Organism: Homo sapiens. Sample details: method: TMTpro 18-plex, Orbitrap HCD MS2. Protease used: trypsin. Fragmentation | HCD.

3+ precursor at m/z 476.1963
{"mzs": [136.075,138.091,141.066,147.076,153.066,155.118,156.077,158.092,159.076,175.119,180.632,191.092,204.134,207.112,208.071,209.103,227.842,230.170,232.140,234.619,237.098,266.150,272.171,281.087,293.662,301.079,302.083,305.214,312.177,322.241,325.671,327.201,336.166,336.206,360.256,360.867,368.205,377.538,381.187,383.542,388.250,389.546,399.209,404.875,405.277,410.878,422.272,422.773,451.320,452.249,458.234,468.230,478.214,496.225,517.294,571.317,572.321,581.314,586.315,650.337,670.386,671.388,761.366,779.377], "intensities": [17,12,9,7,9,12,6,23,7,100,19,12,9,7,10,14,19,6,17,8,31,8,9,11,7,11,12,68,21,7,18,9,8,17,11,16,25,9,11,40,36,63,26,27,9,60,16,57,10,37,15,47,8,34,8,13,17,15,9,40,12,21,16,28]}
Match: (+304.21)-M(+15.99)ES(+79.97)LS(+79.97)SHR [confident, 98%]
Precursor mass error: -1.0 ppm
Intensity explained: 27%
Backbone bonds with an ion: 4 of 7
Taxon: Homo sapiens
Residues whose order the peaks leave open: E2-S5
Labelled peaks: y1 = 175.119; y2 = 312.177; y3 = 399.209; b1 = 452.249; y1-NH3 = 158.092; y4-H3PO4 = 468.230; y4-H3PO4²⁺ = 234.619; y5-H3PO4 = 581.314; b2-CH4SO = 517.294; intact tag = 305.214